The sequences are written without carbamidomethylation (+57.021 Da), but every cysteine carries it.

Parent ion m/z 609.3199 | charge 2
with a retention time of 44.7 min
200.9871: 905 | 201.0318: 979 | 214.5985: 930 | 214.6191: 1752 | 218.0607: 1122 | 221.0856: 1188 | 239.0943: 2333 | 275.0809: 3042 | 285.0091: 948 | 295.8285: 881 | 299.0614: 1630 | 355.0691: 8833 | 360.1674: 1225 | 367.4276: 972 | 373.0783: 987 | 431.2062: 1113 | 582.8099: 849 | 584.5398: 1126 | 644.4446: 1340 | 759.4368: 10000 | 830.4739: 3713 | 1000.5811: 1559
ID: GCGLAPSLSK(lac)R (prob. 35%); or anything else (prob. 65%)
Peaks accounted for:
y_6 759.4368
y_7 830.4739
y_9 1000.5811
b_2 218.0607
b_3 275.0809

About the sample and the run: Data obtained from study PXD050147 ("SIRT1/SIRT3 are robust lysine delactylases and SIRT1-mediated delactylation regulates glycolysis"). Sample from Homo sapiens. Sample conditions: strain: HepG2; material: cells; health: hepatoblastoma; genotype: SIRT1 knockout; extract: lysine lactylation peptide enrichment (pan anti-Kla). Digestion enzyme: trypsin. MS2 spectra: HCD, acquired on Q Exactive HF.